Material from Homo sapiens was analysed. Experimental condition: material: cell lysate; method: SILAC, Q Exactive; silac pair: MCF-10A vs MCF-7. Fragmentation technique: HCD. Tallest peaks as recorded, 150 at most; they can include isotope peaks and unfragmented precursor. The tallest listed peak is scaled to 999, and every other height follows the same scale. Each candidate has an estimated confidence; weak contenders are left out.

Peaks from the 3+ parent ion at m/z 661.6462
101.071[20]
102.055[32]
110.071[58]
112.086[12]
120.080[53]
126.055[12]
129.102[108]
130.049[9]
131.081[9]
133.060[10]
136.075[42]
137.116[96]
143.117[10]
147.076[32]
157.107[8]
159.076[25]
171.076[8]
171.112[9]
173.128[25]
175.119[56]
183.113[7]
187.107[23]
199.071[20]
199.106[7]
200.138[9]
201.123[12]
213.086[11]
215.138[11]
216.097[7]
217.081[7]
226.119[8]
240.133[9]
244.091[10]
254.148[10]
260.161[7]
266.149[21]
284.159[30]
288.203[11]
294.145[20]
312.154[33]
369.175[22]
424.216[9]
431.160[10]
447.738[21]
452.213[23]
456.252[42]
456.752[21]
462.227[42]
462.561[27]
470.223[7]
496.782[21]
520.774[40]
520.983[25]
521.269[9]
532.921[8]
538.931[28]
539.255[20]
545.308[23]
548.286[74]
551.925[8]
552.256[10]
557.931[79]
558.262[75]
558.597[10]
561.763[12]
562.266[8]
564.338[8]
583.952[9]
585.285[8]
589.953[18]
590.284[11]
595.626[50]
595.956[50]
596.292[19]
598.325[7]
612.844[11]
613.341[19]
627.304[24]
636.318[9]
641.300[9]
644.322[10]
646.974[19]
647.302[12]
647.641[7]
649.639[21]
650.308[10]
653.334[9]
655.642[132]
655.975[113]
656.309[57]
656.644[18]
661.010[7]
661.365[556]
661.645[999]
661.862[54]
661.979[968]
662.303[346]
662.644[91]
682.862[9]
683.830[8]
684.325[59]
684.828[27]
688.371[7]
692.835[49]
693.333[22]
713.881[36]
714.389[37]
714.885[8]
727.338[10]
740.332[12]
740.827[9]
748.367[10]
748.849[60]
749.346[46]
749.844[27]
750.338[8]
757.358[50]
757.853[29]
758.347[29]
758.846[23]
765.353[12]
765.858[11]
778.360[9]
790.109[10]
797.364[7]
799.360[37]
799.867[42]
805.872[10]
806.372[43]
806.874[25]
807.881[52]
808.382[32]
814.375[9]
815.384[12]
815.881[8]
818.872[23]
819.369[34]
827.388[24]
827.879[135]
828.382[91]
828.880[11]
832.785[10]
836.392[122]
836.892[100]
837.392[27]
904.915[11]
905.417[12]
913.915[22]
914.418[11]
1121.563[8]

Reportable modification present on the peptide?
Yes. Mods: cyclisation to pyroglutamate on the N-terminus.

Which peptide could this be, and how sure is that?
[Gln->pyro-Glu]-QSIGTENTEENRRFYR (99%)

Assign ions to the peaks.
175.12: y1
456.25: y6²⁺
520.77: y7²⁺
692.84: y10²⁺
757.36: y11²⁺
807.88: y12²⁺
836.39: y13²⁺
557.93: y13³⁺
595.63: y14³⁺
199.07: b2
312.15: b3
369.18: b4
470.22: b5
904.92: b15²⁺
157.11: y1-H2O
447.74: y6-NH3²⁺
627.30: y9-NH3²⁺
683.83: y10-H2O²⁺
684.33: y10-NH3²⁺
748.85: y11-NH3²⁺
827.39: y13-H2O²⁺
827.88: y13-NH3²⁺
294.15: b3-H2O
452.21: b5-H2O
814.38: b14-H2O²⁺
171.08: a2
284.16: a3
655.64: precursor-H2O³⁺
661.65: precursor³⁺
131.08: int GT-CO
143.12: int IG-CO
159.08: int GT
171.11: int IG
173.13: int SI-CO
183.11: int SI-H2O
201.12: int SI
216.10: int NT
244.09: int EN
101.07: imm Q
102.06: imm E
112.09: imm R-NH3
120.08: imm F
136.08: imm Y
456.75: y6²⁺ isotope
558.26: y13³⁺ isotope
558.60: y13³⁺ 2nd isotope
595.96: y14³⁺ isotope
596.29: y14³⁺ 2nd isotope
655.98: precursor-H2O³⁺ isotope
656.31: precursor-H2O³⁺ 2nd isotope
656.64: precursor-H2O³⁺ 3rd isotope
661.98: precursor³⁺ isotope
684.83: y10-NH3²⁺ isotope
693.33: y10²⁺ isotope
749.35: y11-NH3²⁺ isotope
749.84: y11-NH3²⁺ 2nd isotope
757.85: y11²⁺ isotope
758.35: y11²⁺ 2nd isotope
758.85: y11²⁺ 3rd isotope
808.38: y12²⁺ isotope
828.38: y13-NH3²⁺ isotope
828.88: y13-NH3²⁺ 2nd isotope
836.89: y13²⁺ isotope
837.39: y13²⁺ 2nd isotope
905.42: b15²⁺ isotope